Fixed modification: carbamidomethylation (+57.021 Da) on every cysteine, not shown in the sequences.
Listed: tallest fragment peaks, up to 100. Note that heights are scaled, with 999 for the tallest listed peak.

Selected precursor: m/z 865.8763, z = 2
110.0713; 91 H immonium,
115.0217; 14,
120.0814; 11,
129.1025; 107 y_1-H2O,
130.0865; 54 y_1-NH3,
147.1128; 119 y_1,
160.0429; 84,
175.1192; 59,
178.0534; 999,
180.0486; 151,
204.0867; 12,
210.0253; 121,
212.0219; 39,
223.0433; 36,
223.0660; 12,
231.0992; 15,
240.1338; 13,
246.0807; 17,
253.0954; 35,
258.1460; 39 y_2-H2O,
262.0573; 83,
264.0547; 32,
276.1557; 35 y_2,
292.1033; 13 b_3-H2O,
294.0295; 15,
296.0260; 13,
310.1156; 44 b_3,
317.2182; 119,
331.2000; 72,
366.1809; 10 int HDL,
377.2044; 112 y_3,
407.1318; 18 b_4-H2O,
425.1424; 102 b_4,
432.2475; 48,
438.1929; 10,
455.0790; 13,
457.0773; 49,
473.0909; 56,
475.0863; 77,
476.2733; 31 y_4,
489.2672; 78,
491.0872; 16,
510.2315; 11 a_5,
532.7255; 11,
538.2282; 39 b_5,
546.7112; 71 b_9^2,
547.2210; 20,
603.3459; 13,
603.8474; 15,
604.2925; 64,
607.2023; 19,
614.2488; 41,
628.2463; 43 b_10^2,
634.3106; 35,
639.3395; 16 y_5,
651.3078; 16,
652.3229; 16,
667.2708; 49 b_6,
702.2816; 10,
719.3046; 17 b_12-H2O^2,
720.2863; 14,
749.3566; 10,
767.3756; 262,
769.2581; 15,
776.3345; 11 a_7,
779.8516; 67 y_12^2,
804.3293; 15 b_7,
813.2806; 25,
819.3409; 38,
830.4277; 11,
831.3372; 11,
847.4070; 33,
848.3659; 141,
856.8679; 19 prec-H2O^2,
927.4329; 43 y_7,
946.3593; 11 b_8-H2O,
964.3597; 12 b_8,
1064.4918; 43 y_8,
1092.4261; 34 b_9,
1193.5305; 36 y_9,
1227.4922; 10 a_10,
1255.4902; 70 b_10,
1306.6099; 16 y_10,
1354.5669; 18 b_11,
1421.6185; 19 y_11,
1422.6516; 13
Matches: {"GDHDLEHCQYVTEK": "99%"}
Modified residues: only the fixed ones
Molecular formula: C72H107N21O27S
Explained intensity: 32%
Bonds covered: 12 of 13
Species: Homo sapiens

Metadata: The sample material stems from Homo sapiens. Tandem mass spectra were obtained by HCD.